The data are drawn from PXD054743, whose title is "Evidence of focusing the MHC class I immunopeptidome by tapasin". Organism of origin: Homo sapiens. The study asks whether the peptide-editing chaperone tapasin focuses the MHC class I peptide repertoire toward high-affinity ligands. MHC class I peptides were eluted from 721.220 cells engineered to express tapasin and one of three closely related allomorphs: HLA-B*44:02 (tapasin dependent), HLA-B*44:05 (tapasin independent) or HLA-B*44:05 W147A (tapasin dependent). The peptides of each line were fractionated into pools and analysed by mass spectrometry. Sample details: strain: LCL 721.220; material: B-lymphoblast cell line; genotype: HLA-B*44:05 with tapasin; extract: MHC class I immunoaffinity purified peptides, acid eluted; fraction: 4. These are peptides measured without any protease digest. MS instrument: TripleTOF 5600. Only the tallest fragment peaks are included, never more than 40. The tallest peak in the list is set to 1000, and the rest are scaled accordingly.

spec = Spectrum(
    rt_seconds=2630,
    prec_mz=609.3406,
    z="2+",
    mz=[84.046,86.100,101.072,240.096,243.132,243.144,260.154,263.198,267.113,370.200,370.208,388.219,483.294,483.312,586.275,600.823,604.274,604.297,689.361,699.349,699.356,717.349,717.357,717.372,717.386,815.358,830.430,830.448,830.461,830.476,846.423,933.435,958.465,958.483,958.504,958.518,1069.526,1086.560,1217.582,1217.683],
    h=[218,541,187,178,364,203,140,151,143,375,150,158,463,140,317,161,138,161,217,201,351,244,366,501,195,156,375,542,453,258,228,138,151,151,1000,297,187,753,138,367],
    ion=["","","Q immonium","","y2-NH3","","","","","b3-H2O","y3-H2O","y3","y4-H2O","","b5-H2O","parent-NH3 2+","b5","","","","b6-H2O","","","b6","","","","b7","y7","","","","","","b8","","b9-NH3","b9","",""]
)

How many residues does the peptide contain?
Residue count: 10.

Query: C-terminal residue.
That is leucine or isoleucine (L/I).

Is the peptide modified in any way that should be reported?
No modifications to list.

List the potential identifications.
- HLHESLLQQL (prob. 99%)

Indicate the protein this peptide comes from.
Nesprin-2 (SYNE2, Q8WXH0), residues 2228 to 2237.